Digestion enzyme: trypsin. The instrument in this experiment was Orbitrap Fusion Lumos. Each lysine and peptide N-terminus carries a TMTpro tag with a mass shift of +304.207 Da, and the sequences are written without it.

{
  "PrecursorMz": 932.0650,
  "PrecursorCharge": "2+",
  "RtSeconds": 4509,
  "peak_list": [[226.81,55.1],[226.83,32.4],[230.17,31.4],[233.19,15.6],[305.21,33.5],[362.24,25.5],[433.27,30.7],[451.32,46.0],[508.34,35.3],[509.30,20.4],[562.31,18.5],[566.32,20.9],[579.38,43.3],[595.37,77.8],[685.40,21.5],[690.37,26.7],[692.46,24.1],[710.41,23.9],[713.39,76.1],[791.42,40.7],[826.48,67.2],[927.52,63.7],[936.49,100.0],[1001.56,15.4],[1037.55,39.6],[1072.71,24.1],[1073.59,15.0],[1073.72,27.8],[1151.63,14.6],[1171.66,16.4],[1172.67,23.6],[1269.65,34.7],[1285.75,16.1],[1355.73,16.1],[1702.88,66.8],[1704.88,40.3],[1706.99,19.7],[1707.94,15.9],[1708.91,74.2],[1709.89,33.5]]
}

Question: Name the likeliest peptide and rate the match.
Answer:
* QEQTPLAVIAGK [99%]

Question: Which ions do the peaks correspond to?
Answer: 451.32: y1+, 508.34: y2+, 579.38: y3+, 692.46: y4+, 1072.71: y8+, 433.27: b1+, 562.31: b2+, 690.37: b3+, 791.42: b4+, 1001.56: b6+, 1171.66: b8+, 305.21: whole tag, 1073.72: y8+ isotope, 1172.67: b8+ isotope
Probably mixed in: GFGFITPEDGSK [z=2] - 509.30: b2+, 566.32: b3+, 595.37: y3+, 713.39: b4+, 826.48: b5+, 927.52: b6+, 936.49: y6+, 1037.55: y7+